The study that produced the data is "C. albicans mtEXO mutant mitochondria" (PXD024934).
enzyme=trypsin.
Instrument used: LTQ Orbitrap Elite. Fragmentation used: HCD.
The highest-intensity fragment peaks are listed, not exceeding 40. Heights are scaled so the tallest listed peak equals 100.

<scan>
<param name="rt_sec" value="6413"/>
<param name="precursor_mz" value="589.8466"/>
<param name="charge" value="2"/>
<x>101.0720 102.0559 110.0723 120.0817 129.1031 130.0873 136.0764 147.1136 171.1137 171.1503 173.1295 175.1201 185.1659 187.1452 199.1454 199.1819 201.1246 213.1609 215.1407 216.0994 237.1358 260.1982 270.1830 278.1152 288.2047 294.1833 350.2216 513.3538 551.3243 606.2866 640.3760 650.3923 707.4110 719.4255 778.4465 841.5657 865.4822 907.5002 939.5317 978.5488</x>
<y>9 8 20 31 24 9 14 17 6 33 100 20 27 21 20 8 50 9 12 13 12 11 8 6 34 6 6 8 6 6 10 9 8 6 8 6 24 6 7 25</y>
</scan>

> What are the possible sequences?
SLLSQYNILK
Chance of being right: 99%
Not ruled out: none

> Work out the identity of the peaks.
| m/z | ion |
|---|---|
| 173.1295 | a2 |
| 201.1246 | b2 |
| 129.1031 | y1-H2O |
| 865.4822 | y7 |
| 147.1136 | y1 |
| 136.0764 | immonium Y |
| 216.0994 | int. SQ |
| 260.1982 | y2 |
| 101.0720 | immonium Q |
| 130.0873 | y1-NH3 |
| 650.3923 | y5 |
| 778.4465 | y6 |
| 278.1152 | int. YN |

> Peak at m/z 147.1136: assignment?
You are looking at y1 at m/z 147.1136, which corresponds to the last residue (K), charge 1+.